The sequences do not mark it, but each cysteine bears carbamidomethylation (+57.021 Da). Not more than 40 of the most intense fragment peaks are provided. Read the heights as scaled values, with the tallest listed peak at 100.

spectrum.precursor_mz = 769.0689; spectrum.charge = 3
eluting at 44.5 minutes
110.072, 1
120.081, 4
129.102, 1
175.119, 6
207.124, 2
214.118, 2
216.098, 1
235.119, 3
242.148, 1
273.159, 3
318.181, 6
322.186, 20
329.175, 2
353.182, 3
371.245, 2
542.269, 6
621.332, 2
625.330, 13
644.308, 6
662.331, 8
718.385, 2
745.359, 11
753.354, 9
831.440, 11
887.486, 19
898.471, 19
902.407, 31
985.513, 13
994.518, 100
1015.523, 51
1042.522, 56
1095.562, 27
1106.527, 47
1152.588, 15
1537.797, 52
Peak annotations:
- y1 +R, 175.119
- y7, 887.486
- y8 +Q, 1015.523
- y9 +H, 1152.588
- y10 2+ +P, 625.330
- y14 2+, 831.440
- b3 +(pyro)-QLQ, 353.182
- b6 +PHG, 644.308
- b7 +T, 745.359
- imm H, 110.072
Candidates, best first: {"(pyro)-QLQPHGTPITPHQEVLELER": "90%"}
Mods: cyclisation to pyroglutamate on the N-terminus
Formula: C102H161N29O32
Bond coverage: 8 of 19

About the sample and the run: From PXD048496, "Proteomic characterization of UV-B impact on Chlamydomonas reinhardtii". The biological material was derived from Chlamydomonas reinhardtii. Sample details: material: cells, membrane-enriched pellet; treatment: UV-B; time: 16 h; medium: High Salt Medium. Protease used: trypsin. Mass spectrometer used: Q Exactive HF.